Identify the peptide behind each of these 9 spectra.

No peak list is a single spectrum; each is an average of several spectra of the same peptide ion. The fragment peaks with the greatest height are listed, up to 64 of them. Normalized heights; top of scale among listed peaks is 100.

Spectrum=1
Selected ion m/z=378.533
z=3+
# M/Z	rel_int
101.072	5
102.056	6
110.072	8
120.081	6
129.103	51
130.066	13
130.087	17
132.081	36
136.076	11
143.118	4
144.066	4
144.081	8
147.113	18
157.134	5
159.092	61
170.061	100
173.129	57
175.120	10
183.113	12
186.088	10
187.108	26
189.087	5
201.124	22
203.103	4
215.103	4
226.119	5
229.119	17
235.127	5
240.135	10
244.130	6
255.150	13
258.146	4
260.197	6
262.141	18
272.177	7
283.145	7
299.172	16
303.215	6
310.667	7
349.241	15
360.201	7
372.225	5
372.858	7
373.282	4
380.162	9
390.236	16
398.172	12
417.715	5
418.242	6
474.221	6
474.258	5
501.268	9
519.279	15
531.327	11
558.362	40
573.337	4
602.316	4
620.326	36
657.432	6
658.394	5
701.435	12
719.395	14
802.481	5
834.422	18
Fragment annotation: [(102.056, "immonium E"), (129.103, "y1-18"), (130.087, "y1-17"), (147.113, "y1"), (159.092, "immonium W"), (187.108, "y3-17^2+"), (244.130, "y2-18"), (262.141, "y2"), (272.177, "a2"), (310.667, "y5^2+"), (360.201, "y6^2+"), (372.225, "y3-18"), (372.858, "precursor-17^3+"), (390.236, "y3"), (417.715, "y7^2+"), (474.221, "int(TEKD)"), (474.258, "y8^2+"), (501.268, "y4-18"), (519.279, "y4"), (602.316, "y5-18"), (620.326, "y5"), (719.395, "y6"), (834.422, "y7")]
Rank 1: WLDVTEKDK
Confidence: almost certain, 99%

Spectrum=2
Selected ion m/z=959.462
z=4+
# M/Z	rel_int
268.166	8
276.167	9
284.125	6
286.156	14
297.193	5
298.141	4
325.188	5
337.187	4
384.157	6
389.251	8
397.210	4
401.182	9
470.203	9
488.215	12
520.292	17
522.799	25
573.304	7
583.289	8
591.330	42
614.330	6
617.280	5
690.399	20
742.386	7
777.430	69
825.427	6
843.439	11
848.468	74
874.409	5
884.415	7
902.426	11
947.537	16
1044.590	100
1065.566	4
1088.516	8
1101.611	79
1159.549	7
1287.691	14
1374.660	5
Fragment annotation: [(268.166, "int(PVA)"), (276.167, "y2"), (284.125, "int(DAP)"), (286.156, "b2"), (297.193, "int(APK)"), (325.188, "int(GPVA)"), (337.187, "y6-17^2+"), (389.251, "y3"), (401.182, "b3"), (470.203, "b4-18"), (488.215, "b4"), (520.292, "y4"), (522.799, "y10^2+"), (583.289, "b5-18"), (591.330, "y5"), (614.330, "int(PKPYQ)"), (690.399, "y6"), (777.430, "y7"), (848.468, "y8"), (884.415, "b8-18"), (902.426, "b8"), (947.537, "y9"), (1044.590, "y10"), (1065.566, "y20^2+"), (1088.516, "b9"), (1101.611, "y11"), (1159.549, "b10"), (1287.691, "y12")]
Rank 1: WVDSITEAWAMDNDAPKPYQAGTWGPVASVAMITR
Confidence: almost certain, 99%

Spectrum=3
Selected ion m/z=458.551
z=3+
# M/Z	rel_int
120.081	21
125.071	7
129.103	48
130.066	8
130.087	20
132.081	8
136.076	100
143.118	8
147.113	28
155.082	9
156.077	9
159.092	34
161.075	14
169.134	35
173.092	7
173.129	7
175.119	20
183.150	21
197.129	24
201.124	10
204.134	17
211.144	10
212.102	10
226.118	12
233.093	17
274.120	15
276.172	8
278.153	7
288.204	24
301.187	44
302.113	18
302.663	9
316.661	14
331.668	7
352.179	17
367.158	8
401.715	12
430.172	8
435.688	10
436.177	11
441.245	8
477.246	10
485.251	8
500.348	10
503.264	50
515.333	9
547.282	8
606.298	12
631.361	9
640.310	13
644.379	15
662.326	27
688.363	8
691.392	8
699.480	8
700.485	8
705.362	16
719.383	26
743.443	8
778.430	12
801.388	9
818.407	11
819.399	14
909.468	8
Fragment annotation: [(120.081, "immonium F"), (129.103, "y1-18"), (130.087, "y1-17"), (136.076, "immonium Y"), (147.113, "y1"), (159.092, "immonium W"), (226.118, "int(PGA)"), (278.153, "y2"), (503.264, "y5"), (631.361, "y6"), (778.430, "y7"), (909.468, "y8")]
Rank 1: YDWMFKPGAMK
Confidence: almost certain, 99%

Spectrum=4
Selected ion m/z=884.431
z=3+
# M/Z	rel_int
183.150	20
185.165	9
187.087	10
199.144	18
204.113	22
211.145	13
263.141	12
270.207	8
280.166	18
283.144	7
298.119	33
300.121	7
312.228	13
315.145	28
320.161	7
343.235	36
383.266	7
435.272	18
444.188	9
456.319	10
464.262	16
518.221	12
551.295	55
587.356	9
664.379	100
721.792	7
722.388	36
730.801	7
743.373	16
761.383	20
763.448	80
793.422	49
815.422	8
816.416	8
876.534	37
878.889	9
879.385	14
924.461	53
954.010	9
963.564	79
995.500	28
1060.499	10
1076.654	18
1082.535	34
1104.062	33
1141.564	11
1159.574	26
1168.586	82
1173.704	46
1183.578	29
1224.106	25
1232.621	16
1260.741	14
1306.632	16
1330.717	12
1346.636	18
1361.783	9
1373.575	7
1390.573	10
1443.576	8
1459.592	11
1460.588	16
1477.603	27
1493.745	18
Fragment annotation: [(183.150, "int(PL-28)"), (211.145, "int(PL)"), (298.119, "b2-17"), (315.145, "b2"), (444.188, "b3"), (464.262, "y4"), (551.295, "y5"), (587.356, "y11^2+"), (664.379, "y6"), (763.448, "y7"), (876.534, "y8"), (879.385, "b15-18^2+"), (954.010, "y17^2+"), (963.564, "y9"), (1076.654, "y10"), (1173.704, "y11"), (1224.106, "y22-18^2+"), (1260.741, "y12"), (1361.783, "y13"), (1460.588, "b12-18")]
Rank 1: WQEGN[Deamidated]EEREMTSPLSLVISAFAR
Confidence: highly likely, 95%

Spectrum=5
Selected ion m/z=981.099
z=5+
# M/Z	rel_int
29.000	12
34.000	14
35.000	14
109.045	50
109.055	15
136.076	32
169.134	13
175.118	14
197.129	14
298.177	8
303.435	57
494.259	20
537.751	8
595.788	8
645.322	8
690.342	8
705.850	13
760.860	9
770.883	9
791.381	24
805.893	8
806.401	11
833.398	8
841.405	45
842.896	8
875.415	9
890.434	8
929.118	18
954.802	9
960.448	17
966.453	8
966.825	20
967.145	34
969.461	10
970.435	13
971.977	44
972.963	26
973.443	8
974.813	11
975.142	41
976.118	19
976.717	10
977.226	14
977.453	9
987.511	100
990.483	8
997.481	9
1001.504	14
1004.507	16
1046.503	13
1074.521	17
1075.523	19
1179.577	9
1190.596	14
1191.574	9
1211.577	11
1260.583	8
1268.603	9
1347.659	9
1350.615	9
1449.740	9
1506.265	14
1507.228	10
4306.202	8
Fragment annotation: [(136.076, "immonium Y"), (298.177, "int(PVT)"), (494.259, "y11^2+"), (690.342, "y8"), (705.850, "b12^2+"), (791.381, "y9"), (805.893, "b14^2+"), (806.401, "b14^2+ M+1"), (841.405, "b15^2+"), (890.434, "y10"), (929.118, "b26^3+"), (966.825, "b27^3+"), (967.145, "b27^3+ M+1"), (972.963, "b18-18^2+"), (987.511, "y11"), (1004.507, "b28^3+"), (1046.503, "b19^2+"), (1449.740, "y15"), (1506.265, "b28^2+")]
Rank 1: YKRQVSGDEAYLEAAPLAELHAPAGM[Oxidation]ILPVTSGDYAIPVTN[Deamidated]GSGAVGK
Confidence: highly likely, 85%
Close rivals: something unlisted (less likely, 15%)

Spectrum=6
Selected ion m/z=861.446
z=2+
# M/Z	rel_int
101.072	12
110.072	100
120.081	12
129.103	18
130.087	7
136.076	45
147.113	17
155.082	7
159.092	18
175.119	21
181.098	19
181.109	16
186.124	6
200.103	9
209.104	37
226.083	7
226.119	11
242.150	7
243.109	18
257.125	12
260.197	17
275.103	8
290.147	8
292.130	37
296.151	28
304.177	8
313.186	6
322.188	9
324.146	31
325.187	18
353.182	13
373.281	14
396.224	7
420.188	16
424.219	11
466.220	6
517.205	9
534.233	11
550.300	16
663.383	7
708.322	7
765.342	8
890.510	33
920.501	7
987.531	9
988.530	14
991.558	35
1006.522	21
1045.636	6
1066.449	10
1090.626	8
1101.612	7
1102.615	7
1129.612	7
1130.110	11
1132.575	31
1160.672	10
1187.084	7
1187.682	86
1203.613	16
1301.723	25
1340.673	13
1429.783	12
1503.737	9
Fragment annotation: [(101.072, "immonium Q"), (120.081, "immonium F"), (136.076, "immonium Y"), (175.119, "y1"), (275.103, "b2-17"), (290.147, "y2"), (292.130, "b2"), (420.188, "b3"), (517.205, "b4-18"), (550.300, "y4"), (663.383, "y5"), (890.510, "y8"), (991.558, "y9"), (1090.626, "y10"), (1187.682, "y11")]
Rank 1: YQQN[Deamidated]PVTGGLIFIDR
Confidence: highly likely, 95%

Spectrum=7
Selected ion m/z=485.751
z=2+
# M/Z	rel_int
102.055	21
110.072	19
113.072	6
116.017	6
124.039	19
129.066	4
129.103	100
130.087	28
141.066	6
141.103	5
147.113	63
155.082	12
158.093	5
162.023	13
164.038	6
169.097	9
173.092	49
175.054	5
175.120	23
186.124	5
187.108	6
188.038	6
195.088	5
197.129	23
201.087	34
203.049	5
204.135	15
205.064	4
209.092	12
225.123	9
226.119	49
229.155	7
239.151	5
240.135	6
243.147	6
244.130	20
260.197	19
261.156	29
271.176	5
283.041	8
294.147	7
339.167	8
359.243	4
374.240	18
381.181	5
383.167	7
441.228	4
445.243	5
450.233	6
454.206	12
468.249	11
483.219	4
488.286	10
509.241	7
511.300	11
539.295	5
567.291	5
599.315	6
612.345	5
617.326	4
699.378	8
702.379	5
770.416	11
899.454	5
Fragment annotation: [(110.072, "immonium H"), (129.103, "y1-18"), (130.087, "y1-17"), (147.113, "y1"), (173.092, "a2"), (186.124, "y2-18"), (187.108, "y2-17"), (201.087, "b2"), (204.135, "y2"), (244.130, "a3"), (374.240, "y4"), (383.167, "int(STHG)"), (441.228, "y9-18^2+"), (450.233, "y9^2+"), (511.300, "y5"), (612.345, "y6"), (699.378, "y7"), (770.416, "y8"), (899.454, "y9")]
Rank 1: AQ[Deamidated]ASTHGIGK
Confidence: almost certain, 99%

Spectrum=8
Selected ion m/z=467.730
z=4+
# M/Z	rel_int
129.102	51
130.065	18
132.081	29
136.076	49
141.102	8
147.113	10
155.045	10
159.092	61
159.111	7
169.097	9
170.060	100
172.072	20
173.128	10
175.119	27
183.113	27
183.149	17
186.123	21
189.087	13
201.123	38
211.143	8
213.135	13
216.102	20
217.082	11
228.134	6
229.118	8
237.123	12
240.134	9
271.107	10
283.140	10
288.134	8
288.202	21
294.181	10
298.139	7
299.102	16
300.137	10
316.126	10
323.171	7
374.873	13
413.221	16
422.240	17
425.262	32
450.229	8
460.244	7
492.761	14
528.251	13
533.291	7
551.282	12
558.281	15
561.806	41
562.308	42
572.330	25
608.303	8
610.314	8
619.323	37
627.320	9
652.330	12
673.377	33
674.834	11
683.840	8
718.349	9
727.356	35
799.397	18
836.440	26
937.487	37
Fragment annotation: [(136.076, "immonium Y"), (159.092, "immonium W"), (175.119, "y1"), (186.123, "int(GK)"), (189.087, "int(SE-28)"), (201.123, "int(EV-28)"), (213.135, "y3^2+"), (217.082, "int(SE)"), (229.118, "int(EV)"), (288.134, "a2"), (288.202, "y2"), (316.126, "b2"), (374.873, "y9^3+"), (425.262, "y3"), (450.229, "int(GKTY)"), (460.244, "y7-18^2+"), (533.291, "y8^2+"), (561.806, "y9^2+"), (562.308, "y9^2+ M+1"), (572.330, "y4"), (610.314, "y10-18^2+"), (619.323, "y10^2+"), (673.377, "y5"), (674.834, "y11-18^2+"), (683.840, "y11^2+"), (718.349, "y12-18^2+"), (727.356, "y12^2+"), (836.440, "y6"), (937.487, "y7")]
Rank 1: WEVSEDGKTYTFHLR
Confidence: almost certain, 99%

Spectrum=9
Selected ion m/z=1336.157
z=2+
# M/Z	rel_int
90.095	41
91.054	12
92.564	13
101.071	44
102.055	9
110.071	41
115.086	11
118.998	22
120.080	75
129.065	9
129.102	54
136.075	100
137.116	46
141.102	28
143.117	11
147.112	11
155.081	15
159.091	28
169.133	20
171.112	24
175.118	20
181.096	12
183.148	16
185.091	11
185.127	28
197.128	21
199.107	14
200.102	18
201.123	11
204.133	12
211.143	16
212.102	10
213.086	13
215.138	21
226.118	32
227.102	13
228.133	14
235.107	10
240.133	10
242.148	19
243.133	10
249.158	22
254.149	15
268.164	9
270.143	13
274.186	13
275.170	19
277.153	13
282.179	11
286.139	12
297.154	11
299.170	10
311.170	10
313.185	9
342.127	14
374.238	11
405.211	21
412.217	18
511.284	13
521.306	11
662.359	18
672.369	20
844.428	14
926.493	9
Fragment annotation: [(101.071, "immonium Q"), (102.055, "immonium E"), (120.080, "immonium F"), (129.102, "y1-18"), (136.075, "immonium Y"), (147.112, "y1"), (204.133, "y2"), (228.133, "int(VAG)"), (240.133, "int(APA)"), (249.158, "a2"), (275.170, "y3"), (277.153, "b2"), (313.185, "int(LQA)"), (374.238, "y4"), (405.211, "b3"), (412.217, "int(PASGV)"), (511.284, "int(PASGVV)"), (521.306, "y5"), (926.493, "y8")]
Rank 1: YLQASADCQSPAPASGVVYELFVAGK
Confidence: highly likely, 90%

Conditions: The sample was obtained from Escherichia coli. The data were collected using HCD fragmentation.